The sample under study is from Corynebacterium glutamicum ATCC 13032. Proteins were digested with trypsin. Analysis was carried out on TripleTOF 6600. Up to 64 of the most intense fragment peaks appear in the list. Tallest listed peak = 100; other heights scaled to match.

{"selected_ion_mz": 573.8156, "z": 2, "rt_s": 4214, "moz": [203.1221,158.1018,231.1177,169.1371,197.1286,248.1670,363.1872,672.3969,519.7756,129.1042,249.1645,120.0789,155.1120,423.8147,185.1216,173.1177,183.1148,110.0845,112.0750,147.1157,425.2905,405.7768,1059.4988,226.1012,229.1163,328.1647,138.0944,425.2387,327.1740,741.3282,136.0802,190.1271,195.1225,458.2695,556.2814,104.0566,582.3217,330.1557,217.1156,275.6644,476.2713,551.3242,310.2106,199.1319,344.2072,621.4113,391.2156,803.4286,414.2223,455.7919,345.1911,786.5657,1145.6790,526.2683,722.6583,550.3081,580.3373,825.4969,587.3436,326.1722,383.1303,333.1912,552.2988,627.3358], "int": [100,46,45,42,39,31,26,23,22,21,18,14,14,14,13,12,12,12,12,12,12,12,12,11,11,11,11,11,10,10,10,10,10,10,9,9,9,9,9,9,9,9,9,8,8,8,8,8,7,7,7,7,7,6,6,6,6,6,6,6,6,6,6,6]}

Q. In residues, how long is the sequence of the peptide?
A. 10 residues long.

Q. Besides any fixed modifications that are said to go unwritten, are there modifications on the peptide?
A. No, none to report.

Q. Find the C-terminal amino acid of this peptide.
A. It is lysine (K).

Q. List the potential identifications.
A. MVLMPVIDTK
Probability: 99%

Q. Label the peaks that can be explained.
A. y1 at 147.12, y3 at 363.19, y4 at 476.27, y6 at 672.40, y7 at 803.43, b2 at 231.12, y1-H2O at 129.10, y4-H2O at 458.27, a2 at 203.12, PVI internal at 310.21, PVID internal at 425.24

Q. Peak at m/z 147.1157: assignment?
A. m/z 147.1157 is labelled y1, which refers to the last residue (K), charge 1+.